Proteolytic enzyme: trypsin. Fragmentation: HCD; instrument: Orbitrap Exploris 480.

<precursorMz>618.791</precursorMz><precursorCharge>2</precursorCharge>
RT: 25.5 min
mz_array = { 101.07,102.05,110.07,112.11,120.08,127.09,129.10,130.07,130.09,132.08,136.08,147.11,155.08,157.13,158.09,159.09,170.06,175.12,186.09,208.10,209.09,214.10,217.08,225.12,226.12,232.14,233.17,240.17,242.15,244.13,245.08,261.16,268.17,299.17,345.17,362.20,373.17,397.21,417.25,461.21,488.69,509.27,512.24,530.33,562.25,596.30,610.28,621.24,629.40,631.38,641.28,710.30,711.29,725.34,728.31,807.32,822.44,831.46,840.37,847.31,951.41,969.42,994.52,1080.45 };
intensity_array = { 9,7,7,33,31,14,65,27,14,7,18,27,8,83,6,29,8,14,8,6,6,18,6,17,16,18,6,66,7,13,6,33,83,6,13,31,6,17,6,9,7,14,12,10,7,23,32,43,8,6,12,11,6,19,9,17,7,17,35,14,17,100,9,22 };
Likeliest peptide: [+26.0157]-LQEDESFTNK (0.90)
Modifications: an acetaldehyde adduct on the N-terminus; Theoretical neutral mass: 1235.5670 Da; Matched intensity: 61%; Cleavages seen: 8 of 9; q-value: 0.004; Residues whose order the peaks leave open: L1-Q2
Ions assigned:
- 101.07: Imm-Q
- 102.05: Imm-E
- 112.11: a1
- 120.08: Imm-F
- 129.10: y1-H2O
- 130.09: y1-NH3
- 147.11: y1
- 217.08: int. ES
- 240.17: a2
- 244.13: y2-NH3
- 245.08: int. ED
- 261.16: y2
- 268.17: b2
- 345.17: y3-NH3
- 362.20: y3
- 397.21: b3
- 509.27: y4
- 512.24: b4
- 596.30: y5
- 610.28: precursor-NH3²⁺
- 641.28: b5
- 710.30: b6-H2O
- 711.29: b6-NH3
- 725.34: y6
- 728.31: b6
- 840.37: y7
- 951.41: y8-H2O
- 969.42: y8
- 1080.45: y9-NH3